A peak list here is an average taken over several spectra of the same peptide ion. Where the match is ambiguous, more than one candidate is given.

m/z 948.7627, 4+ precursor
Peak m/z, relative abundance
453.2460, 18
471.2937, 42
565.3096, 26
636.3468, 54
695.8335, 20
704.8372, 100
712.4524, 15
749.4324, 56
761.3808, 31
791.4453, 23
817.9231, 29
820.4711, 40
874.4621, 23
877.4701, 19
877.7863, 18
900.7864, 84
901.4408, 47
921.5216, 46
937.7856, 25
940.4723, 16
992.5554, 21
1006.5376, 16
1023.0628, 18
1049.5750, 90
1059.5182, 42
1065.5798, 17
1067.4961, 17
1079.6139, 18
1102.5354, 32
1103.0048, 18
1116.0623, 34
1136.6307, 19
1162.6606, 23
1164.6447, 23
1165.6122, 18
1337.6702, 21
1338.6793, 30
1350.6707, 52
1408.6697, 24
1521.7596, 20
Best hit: HTITPQLSTEDNALLLIDLGKGNNALGATALAQVYR
Confidence: 90%
From protein: Phosphoribosylformylglycinamidine synthase (purL, P15254); Organism: Escherichia coli
Annotated peaks:
704.8372 → b13(2+)
1049.5750 → y10
749.4324 → y6
636.3468 → y5
921.5216 → y8
820.4711 → y7
761.3808 → b14(2+)
817.9231 → b15(2+)
565.3096 → y4
1408.6697 → b13
1162.6606 → y11
874.4621 → b16(2+)
791.4453 → b7
992.5554 → y9
695.8335 → b13-H2O(2+)
1521.7596 → b14
877.4701 → b25(3+)
1079.6139 → y21(2+)
1023.0628 → y20(2+)
453.2460 → b4

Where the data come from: Sample organism: Escherichia coli. These are HCD spectra.